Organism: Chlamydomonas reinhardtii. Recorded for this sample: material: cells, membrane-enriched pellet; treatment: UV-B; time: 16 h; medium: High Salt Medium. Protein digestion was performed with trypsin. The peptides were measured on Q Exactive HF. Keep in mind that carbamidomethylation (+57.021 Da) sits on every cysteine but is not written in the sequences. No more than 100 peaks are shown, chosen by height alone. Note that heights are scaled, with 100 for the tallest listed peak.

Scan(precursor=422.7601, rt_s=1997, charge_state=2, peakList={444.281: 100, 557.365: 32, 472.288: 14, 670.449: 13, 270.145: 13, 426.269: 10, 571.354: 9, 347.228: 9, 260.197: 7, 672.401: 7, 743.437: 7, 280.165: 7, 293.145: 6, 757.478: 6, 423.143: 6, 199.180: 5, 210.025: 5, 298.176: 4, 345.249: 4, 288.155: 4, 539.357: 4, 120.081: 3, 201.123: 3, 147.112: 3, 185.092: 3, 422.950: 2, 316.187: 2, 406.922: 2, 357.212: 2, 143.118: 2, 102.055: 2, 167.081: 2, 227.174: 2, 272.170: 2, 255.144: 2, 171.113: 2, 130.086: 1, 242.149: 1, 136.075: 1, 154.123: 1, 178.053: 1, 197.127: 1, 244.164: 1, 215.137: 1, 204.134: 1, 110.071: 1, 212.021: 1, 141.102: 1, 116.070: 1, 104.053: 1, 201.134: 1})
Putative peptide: SSLIPSLK - confident, 99%
PTMs: none
Calculated mass: 843.5066 Da
Precursor mass error: -1.1 ppm
Bond coverage: 7 of 7
From protein: Uncharacterized protein (CHLRE_17g722750v5, A8J6H7)
Protein positions: 104-111
Organism: Chlamydomonas reinhardtii
Observed mass: 843.506 Da
Order not shown by the fragments: none
Annotation: 147.112 (y1 +K), 260.197 (y2 +L), 347.228 (y3 +S), 444.281 (y4 +P), 557.365 (y5 +I), 670.449 (y6 +L), 757.478 (y7 +S), 288.155 (b3 +SSL), 130.086 (y1-NH3), 426.269 (y4-H2O), 539.357 (y5-H2O), 270.145 (b3-H2O), 167.081 (PS-H2O internal), 185.092 (PS internal), 199.180 (LI-CO internal), 201.123 (SL internal), 227.174 (LI internal), 280.165 (IPS-H2O internal), 298.176 (IPS internal)